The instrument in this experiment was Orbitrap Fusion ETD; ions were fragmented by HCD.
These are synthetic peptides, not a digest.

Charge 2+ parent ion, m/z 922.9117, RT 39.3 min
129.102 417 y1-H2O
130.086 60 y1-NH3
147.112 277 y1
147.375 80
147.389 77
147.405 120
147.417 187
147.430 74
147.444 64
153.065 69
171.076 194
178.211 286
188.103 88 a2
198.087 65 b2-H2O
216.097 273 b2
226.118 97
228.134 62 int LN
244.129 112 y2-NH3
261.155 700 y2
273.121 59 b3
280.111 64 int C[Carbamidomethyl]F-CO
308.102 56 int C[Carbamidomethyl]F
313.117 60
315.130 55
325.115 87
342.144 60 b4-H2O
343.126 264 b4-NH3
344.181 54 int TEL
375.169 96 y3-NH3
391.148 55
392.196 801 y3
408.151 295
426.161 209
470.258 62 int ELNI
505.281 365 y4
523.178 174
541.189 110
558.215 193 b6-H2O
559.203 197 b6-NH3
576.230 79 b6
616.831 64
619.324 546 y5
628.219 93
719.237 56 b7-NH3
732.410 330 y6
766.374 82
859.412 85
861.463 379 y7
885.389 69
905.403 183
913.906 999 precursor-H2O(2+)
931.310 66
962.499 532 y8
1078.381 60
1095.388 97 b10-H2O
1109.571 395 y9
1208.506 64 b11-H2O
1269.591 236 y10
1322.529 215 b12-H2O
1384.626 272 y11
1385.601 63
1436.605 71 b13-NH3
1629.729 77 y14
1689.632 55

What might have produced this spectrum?
QSGSTDC[Carbamidomethyl]FTELNIMNK 0.99

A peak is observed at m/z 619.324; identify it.
mz=619.324; ion=y5; description=the last 5 residues (NIMNK), charge 1+

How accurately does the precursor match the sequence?
By calculation the m/z is 922.9113, which means an error of +0.4 ppm.